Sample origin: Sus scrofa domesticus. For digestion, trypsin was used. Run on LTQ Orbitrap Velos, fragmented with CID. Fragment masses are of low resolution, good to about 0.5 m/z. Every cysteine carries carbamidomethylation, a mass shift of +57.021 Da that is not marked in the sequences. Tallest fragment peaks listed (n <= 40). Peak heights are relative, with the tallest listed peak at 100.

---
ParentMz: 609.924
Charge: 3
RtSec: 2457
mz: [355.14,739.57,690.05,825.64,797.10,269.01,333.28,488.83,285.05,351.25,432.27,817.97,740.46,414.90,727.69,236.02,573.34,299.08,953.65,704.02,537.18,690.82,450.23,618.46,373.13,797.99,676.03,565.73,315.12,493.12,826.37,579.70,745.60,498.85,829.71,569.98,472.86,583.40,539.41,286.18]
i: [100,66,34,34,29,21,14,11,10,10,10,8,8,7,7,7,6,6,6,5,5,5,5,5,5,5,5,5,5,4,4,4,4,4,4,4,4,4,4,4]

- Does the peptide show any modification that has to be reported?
  Modifications to report: none.

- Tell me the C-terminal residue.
  C, cysteine.

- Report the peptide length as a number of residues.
  A total of 15 residues.

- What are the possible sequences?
  HHCQGKDLTDWVDGC
Confidence in the match: 99%

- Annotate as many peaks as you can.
  y2 236.02 | y3-18 333.28 | y3 351.25 | b7^2 or y4-18 432.27 | y4 450.23 | b8^2 488.83 | b9^2 539.41 | b11^2 690.05 | b12^2 739.57 | b13^2 797.10 | b14^2 825.64

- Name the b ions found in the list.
  b8, b9, b11, b12, b13 and b14.